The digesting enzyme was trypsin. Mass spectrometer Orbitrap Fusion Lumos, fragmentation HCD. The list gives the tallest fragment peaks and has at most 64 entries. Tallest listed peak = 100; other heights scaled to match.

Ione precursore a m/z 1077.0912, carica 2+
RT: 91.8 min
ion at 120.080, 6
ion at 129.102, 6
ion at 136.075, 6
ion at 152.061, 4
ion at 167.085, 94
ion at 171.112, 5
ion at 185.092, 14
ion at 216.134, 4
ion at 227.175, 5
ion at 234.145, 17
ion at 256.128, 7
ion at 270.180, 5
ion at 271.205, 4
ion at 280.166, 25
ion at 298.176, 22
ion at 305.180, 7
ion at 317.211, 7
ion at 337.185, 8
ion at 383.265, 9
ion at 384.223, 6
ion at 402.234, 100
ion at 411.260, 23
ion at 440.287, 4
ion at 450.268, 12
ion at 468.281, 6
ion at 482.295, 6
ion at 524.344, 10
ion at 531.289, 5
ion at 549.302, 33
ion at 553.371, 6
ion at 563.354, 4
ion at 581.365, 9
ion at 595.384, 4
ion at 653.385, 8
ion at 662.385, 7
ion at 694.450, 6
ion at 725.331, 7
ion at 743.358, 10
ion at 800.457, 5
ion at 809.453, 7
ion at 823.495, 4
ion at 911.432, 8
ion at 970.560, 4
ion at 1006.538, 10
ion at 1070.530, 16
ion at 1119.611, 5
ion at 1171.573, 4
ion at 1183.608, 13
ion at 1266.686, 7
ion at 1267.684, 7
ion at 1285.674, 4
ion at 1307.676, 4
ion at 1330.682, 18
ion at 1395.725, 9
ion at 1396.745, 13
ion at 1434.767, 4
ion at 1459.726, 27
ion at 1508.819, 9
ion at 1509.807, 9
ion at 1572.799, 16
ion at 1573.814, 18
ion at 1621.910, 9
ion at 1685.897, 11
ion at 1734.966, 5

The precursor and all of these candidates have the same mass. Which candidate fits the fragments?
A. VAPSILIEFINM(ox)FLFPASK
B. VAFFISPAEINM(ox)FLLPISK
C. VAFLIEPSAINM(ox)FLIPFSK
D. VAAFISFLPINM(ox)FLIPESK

A
Ion matches (b and y): 18 for A, 2 for B, 2 for C and 2 for D.

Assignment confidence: 99%
Identified fragments:
ion	m/z
imm. F	120.08
y1-H2O	129.10
b2	171.11
internal PS	185.09
y2-H2O	216.13
internal IL	227.18
y2	234.15
internal APS	256.13
internal PSI-H2O	280.17
internal PSI	298.18
y3	305.18
b4-H2O	337.19
y4-H2O	384.22
y4	402.23
internal PSIL	411.26
a5	440.29
b5-H2O	450.27
b5	468.28
internal PSILI	524.34
y5-H2O	531.29
y5	549.30
a6	553.37
b6-H2O	563.35
b6	581.37
internal PSILIE	653.39
y6	662.39
b7	694.45
y7	809.45
b8	823.50
b9	970.56
y9-CH4SO	1006.54
y9	1070.53
y10-CH4SO	1119.61
y10	1183.61
y11-CH4SO	1266.69
y11-CH4SO 13C	1267.68
y11	1330.68
y12-CH4SO	1395.73
y12	1459.73
y13-CH4SO	1508.82
y13	1572.80
y13 13C	1573.81
y14	1685.90